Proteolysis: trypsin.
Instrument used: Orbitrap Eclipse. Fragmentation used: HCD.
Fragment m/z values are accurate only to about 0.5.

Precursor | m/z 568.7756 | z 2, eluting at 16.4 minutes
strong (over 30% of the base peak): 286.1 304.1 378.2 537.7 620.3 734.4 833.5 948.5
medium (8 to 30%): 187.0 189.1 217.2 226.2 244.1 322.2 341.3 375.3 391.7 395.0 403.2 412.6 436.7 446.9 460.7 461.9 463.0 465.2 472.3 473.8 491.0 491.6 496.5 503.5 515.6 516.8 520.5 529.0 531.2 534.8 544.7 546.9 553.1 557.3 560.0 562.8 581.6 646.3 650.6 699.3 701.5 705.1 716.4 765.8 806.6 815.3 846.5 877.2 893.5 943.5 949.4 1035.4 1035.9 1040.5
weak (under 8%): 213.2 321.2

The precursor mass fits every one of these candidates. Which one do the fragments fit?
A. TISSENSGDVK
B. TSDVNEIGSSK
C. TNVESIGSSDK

It is B, TSDVNEIGSSK.

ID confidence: very high
Annotated peaks: 189.1 = b2 | 217.2 = y2-NH3 | 286.1 = b3-H2O | 304.1 = b3 | 321.2 = y3 | 378.2 = y4 | 403.2 = b4 | 560.0 = parent-H2O^2+ | 620.3 = y6 | 646.3 = b6 | 716.4 = y7-H2O | 734.4 = y7 | 833.5 = y8 | 948.5 = y9 | 949.4 = y9 13C | 1035.4 = y10